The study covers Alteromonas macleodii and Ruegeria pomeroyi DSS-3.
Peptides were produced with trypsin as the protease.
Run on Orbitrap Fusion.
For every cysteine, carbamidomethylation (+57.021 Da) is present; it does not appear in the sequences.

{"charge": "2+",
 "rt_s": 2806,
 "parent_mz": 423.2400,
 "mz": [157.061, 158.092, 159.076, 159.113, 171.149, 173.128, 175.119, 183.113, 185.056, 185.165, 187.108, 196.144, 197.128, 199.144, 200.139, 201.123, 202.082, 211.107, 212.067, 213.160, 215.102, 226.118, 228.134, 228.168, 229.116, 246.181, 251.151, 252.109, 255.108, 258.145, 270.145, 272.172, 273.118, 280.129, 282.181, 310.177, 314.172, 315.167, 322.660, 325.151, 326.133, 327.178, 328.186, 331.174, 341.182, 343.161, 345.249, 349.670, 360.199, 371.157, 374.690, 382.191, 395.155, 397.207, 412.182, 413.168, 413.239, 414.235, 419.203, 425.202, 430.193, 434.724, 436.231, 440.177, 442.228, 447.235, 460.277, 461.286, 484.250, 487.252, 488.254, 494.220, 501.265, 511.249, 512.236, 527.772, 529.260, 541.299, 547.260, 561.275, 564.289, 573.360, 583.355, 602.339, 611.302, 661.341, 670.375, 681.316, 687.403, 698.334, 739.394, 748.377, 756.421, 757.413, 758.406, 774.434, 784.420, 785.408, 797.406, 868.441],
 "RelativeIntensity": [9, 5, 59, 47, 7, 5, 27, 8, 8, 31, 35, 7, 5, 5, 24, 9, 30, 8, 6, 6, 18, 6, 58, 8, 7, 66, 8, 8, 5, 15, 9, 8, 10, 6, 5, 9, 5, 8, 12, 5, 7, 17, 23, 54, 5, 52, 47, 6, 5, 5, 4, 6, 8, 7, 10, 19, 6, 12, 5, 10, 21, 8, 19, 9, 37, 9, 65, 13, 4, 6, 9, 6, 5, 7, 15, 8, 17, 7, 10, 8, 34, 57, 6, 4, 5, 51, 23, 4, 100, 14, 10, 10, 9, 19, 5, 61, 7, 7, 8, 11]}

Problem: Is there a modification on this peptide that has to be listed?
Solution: No reportable modification.

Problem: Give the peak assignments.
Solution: {"b(2)": 159.076, "y(2)": 246.181, "b(3)-H2O": 255.108, "b(3)": 273.118, "internal-DVV": 314.172, "internal-SNL": 315.167, "internal-LDV": 328.186, "internal-NLD": 343.161, "y(3)": 345.249, "parent-H2O++": 414.235, "internal-SNLD": 430.193, "internal-NLDV": 442.228, "y(4)": 460.277, "y(5)": 573.360, "y(6)-NH3": 670.375, "y(6)": 687.403, "y(7)-H2O": 756.421, "y(7)-NH3": 757.413, "y(7)": 774.434}

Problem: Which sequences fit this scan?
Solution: ASNLDVVK (0.99)
Further peaks fit a co-eluting peptide: VSPQNFR (2+), giving y(1) 175.119, b(2) 187.108, y(3) 436.231, y(4) 564.289, y(5) 661.341, y(6) 748.377